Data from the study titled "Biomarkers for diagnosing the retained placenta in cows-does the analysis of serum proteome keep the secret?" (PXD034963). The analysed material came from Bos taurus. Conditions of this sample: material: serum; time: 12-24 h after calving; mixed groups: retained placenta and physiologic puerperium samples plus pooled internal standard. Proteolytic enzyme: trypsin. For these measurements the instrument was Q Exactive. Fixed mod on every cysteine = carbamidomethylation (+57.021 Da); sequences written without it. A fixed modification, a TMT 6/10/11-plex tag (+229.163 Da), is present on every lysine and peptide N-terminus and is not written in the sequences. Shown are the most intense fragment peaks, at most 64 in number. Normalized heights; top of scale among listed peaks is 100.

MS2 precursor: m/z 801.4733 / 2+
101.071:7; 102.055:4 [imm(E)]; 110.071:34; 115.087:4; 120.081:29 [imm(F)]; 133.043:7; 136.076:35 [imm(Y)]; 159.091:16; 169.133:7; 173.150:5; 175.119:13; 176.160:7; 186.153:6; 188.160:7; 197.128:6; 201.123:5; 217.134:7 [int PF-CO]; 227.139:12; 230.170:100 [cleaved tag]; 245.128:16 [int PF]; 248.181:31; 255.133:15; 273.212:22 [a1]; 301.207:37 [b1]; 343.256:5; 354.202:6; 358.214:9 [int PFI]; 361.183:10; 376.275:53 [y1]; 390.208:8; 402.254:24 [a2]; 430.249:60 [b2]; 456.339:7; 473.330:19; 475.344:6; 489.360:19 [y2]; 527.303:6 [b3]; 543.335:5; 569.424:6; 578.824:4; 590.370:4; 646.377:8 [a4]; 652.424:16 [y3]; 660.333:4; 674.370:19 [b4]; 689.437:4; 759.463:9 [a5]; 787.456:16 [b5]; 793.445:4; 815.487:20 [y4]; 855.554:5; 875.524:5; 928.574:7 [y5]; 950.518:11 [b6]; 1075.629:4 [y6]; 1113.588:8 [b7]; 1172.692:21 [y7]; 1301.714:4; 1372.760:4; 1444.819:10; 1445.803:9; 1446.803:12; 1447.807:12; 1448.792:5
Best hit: AEPFIYYLK
Match confidence: secure, 99%
Calculated monoisotopic mass: 1600.9271 Da; Error: +3.1 ppm; Intensity explained: 62%; Bonds covered: 8 of 8; Observed mass: 1600.932 Da